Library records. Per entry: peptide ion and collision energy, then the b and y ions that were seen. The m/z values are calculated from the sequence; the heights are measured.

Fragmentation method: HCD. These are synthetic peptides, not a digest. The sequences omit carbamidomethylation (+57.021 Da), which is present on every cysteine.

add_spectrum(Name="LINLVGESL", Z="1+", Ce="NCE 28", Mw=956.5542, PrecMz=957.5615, peak_list={219.134: (30, "y2"), 227.175: (100, "b2"), 341.218: (999, "b3"), 348.177: (10, "y3"), 405.198: (30, "y4"), 454.302: (819, "b4"), 504.266: (150, "y5"), 553.371: (290, "b5"), 610.392: (80, "b6"), 617.350: (70, "y6"), 731.393: (50, "y7"), 739.435: (150, "b7"), 826.467: (140, "b8"), 844.477: (10, "y8")})

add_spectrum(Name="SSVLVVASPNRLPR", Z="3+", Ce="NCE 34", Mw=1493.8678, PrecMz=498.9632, peak_list={175.071: (100, "b2"), 175.119: (80, "y1"), 272.172: (50, "y2"), 274.140: (150, "b3"), 376.730: (40, "y6++"), 385.256: (20, "y3"), 387.224: (70, "b4"), 420.246: (80, "y7++"), 455.764: (220, "y8++"), 486.292: (10, "b5"), 505.299: (729, "y9++"), 554.833: (999, "y10++"), 611.375: (809, "y11++"), 660.909: (190, "y12++"), 704.425: (30, "y13++")})

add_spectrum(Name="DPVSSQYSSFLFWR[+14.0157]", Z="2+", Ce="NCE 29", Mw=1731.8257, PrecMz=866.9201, peak_list={189.135: (60, "y1"), 213.087: (400, "b2"), 312.155: (460, "b3"), 375.214: (80, "y2"), 399.187: (330, "b4"), 522.282: (210, "y3"), 614.278: (170, "b6"), 635.366: (190, "y4"), 777.341: (100, "b7"), 782.435: (80, "y5"), 869.467: (250, "y6"), 956.499: (709, "y7"), 1119.562: (699, "y8"), 1247.621: (340, "y9"), 1334.653: (529, "y10"), 1421.685: (999, "y11"), 1520.753: (80, "y12")})

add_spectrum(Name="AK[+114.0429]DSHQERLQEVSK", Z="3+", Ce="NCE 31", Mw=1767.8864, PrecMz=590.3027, peak_list={147.113: (40, "y1"), 234.145: (60, "y2"), 314.182: (30, "b2"), 333.213: (20, "y3"), 429.209: (10, "b3"), 558.804: (20, "y9++"), 590.297: (999, "b9++"), 627.333: (30, "y10++"), 654.326: (20, "b10++"), 670.849: (100, "y11++"), 718.847: (100, "b11++"), 728.363: (320, "y12++"), 768.382: (70, "b12++"), 811.898: (50, "b13++"), 849.432: (20, "y13++")})

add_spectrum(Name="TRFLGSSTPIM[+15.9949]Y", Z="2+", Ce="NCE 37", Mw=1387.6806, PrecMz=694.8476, peak_list={182.081: (212, "y1"), 258.156: (153, "b2"), 329.117: (917, "y2"), 331.685: (24, "b6++"), 405.224: (82, "b3"), 474.251: (35, "b9++"), 518.309: (118, "b4"), 539.253: (212, "y4"), 575.330: (153, "b5"), 662.362: (235, "b6"), 749.394: (200, "b7"), 850.442: (999, "b8"), 947.495: (71, "b9"), 1060.579: (329, "b10"), 1207.614: (12, "b11")})

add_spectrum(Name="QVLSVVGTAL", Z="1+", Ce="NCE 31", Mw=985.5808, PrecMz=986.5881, peak_list={228.134: (999, "b2"), 341.218: (621, "b3"), 428.250: (634, "b4"), 460.277: (195, "y5"), 527.319: (439, "b5"), 626.387: (268, "b6")})

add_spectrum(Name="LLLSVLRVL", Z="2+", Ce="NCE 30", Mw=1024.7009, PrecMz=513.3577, peak_list={132.102: (30, "y1"), 227.175: (559, "b2"), 231.170: (20, "y2"), 340.259: (50, "b3"), 387.271: (60, "y3"), 400.274: (30, "y7++"), 427.292: (10, "b4"), 447.810: (20, "b8++"), 500.355: (210, "y4"), 599.424: (180, "y5"), 686.456: (749, "y6"), 795.545: (20, "b7"), 799.540: (999, "y7"), 894.614: (10, "b8"), 912.624: (100, "y8")})

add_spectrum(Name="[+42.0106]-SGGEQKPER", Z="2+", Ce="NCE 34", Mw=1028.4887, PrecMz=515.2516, peak_list={175.119: (500, "y1"), 187.071: (160, "b2"), 244.093: (310, "b3"), 373.135: (130, "b4"), 401.214: (999, "y3"), 422.220: (200, "y7++"), 450.730: (539, "y8++"), 529.309: (370, "y4"), 657.368: (240, "y5"), 786.410: (100, "y6"), 843.432: (100, "y7"), 900.453: (140, "y8")})

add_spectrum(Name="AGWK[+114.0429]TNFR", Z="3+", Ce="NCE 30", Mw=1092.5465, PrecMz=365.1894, peak_list={129.066: (200, "b2"), 175.119: (270, "y1"), 279.145: (20, "b4++"), 315.145: (40, "b3"), 322.187: (370, "y2"), 390.212: (70, "y5++"), 436.230: (480, "y3"), 483.251: (60, "y6++"), 511.762: (10, "y7++"), 537.278: (999, "y4"), 557.283: (30, "b4"), 779.416: (270, "y5")})